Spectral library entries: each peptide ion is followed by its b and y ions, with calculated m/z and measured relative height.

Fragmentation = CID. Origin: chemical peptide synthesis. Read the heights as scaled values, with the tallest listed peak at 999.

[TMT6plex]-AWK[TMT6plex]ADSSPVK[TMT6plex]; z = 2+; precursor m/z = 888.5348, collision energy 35
(301.207 | 30) b1;
(376.276 | 210) y1;
(475.344 | 20) y2;
(487.287 | 30) b2;
(515.808 | 100) b5²⁺;
(572.397 | 260) y3;
(602.840 | 20) b7²⁺;
(645.395 | 50) y8²⁺;
(659.429 | 100) y4;
(700.901 | 50) b9²⁺;
(738.435 | 280) y9²⁺;
(746.461 | 939) y5;
(844.545 | 310) b3;
(861.488 | 140) y6;
(915.582 | 100) b4;
(932.525 | 190) y7;
(1030.609 | 999) b5;
(1117.641 | 80) b6;
(1204.673 | 150) b7;
(1289.783 | 50) y8;
(1301.725 | 10) b8;
(1400.794 | 160) b9;
(1475.862 | 60) y9

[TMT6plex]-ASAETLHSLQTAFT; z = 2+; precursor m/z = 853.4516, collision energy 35
(459.276 | 10) b3;
(470.258 | 120) b7²⁺;
(513.775 | 100) b8²⁺;
(567.277 | 20) y5;
(570.317 | 70) b9²⁺;
(588.319 | 60) b4;
(634.346 | 330) b10²⁺;
(680.361 | 20) y6;
(684.870 | 150) b11²⁺;
(689.367 | 110) b5;
(703.352 | 30) y13²⁺;
(720.388 | 360) b12²⁺;
(767.393 | 10) y7;
(793.922 | 999) b13²⁺;
(802.451 | 230) b6;
(904.452 | 60) y8;
(939.510 | 200) b7;
(1017.536 | 10) y9;
(1026.542 | 80) b8;
(1118.584 | 10) y10;
(1139.626 | 90) b9;
(1267.684 | 30) b10

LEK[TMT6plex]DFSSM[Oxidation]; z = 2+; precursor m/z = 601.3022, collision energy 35
(243.134 | 40) b2;
(253.085 | 360) y2;
(340.117 | 230) y3;
(431.747 | 40) b5²⁺;
(475.263 | 70) b6²⁺;
(480.239 | 70) y6²⁺;
(487.186 | 170) y4;
(518.779 | 519) b7²⁺;
(544.760 | 50) y7²⁺;
(715.419 | 270) b4;
(862.487 | 999) b5;
(949.519 | 829) b6;
(959.471 | 160) y6;
(1036.551 | 539) b7

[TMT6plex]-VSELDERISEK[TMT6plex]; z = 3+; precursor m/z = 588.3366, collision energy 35
(329.239 | 20) b1;
(376.276 | 50) y1;
(431.271 | 180) y5²⁺;
(495.793 | 999) y6²⁺;
(505.318 | 20) y2;
(529.788 | 60) b7²⁺;
(545.313 | 60) b3;
(592.350 | 10) y3;
(609.848 | 60) y8²⁺;
(658.397 | 20) b4;
(694.367 | 40) b10²⁺;
(705.434 | 50) y4;
(717.885 | 60) y10²⁺;
(773.424 | 749) b5;
(902.467 | 20) b6

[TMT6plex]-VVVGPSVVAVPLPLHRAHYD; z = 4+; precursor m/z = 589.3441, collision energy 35
(329.239 | 23) b1;
(406.884 | 12) y10³⁺;
(428.307 | 46) b2;
(434.167 | 128) y3;
(439.907 | 23) y11³⁺;
(456.228 | 12) y7²⁺;
(496.609 | 93) y13³⁺;
(505.204 | 35) y4;
(527.375 | 93) b3;
(529.632 | 35) y14³⁺;
(561.296 | 35) y9²⁺;
(584.397 | 12) b4;
(609.823 | 859) y10²⁺;
(659.357 | 430) y11²⁺;
(694.875 | 999) y12²⁺;
(744.410 | 732) y13²⁺;
(768.482 | 46) b6;
(793.944 | 93) y14²⁺;
(837.460 | 58) y15²⁺;
(867.550 | 93) b7

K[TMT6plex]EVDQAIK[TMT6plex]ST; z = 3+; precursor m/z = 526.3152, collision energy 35
(207.098 | 28) y2;
(339.223 | 14) y4²⁺;
(374.742 | 28) y5²⁺;
(415.234 | 83) b5²⁺;
(438.771 | 28) y6²⁺;
(450.753 | 416) b6²⁺;
(487.308 | 999) b2;
(496.285 | 28) y7²⁺;
(507.295 | 458) b7²⁺;
(545.819 | 14) y8²⁺;
(564.355 | 194) y3;
(586.376 | 28) b3;
(677.440 | 139) y4;
(685.924 | 402) b8²⁺;
(701.403 | 28) b4;
(729.440 | 28) b9²⁺;
(748.477 | 28) y5;
(829.462 | 14) b5;
(900.499 | 14) b6